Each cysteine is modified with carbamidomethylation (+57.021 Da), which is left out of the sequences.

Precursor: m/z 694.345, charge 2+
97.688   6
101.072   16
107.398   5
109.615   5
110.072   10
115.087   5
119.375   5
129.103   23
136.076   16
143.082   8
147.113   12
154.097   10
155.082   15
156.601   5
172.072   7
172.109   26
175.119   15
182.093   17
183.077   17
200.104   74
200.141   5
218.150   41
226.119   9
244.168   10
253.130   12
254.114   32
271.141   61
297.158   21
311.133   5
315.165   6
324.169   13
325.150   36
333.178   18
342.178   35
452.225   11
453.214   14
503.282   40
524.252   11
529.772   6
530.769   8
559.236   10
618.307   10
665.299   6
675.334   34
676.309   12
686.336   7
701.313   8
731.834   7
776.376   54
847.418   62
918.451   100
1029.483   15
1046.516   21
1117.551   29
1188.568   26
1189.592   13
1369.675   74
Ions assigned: y1 at 147.113, y2 at 218.150, y3 at 333.178, y5 at 503.282, y6 at 618.307, y7 at 675.334, y8 at 776.376, y9 at 847.418, y10 at 918.451, y11 at 1046.516, y12 at 1117.551, b2 at 200.104, b3 at 271.141, b4 at 342.178, y1-H2O at 129.103, y2-H2O at 200.141, y3-H2O at 315.165, y11-NH3 at 1029.483, b2-H2O at 182.093, b2-NH3 at 183.077, b3-H2O at 253.130, b3-NH3 at 254.114, b4-H2O at 324.169, b4-NH3 at 325.150, b5-H2O at 452.225, b5-NH3 at 453.214, b6-NH3 at 524.252, a1 at 101.072, a2 at 172.109, int(AA-CO) at 115.087, int(AA) at 143.082
Suggested sequence: QAAAQAATGDGLDAK, probability 50%; or QAAAQAATGDGIDAK, probability 50%
Leucine and isoleucine cannot be told apart here.
Observed mass: 1386.675 Da

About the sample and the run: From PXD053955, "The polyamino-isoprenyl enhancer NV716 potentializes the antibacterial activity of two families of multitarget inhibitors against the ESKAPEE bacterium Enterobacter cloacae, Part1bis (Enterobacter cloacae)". Sample source (organism): Enterobacter cloacae. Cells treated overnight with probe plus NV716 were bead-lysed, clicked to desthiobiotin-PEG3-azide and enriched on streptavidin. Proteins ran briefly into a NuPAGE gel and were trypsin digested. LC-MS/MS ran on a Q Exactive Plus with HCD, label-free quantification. Conditions of this sample: strain: ATCC 23355; material: cell lysate; extract: streptavidin enrichment of click-labelled proteins. The enzyme used for digestion was trypsin. MS used: Q Exactive Plus. Processing: isotope clusters collapsed and converted to charge 1; other peaks left as measured.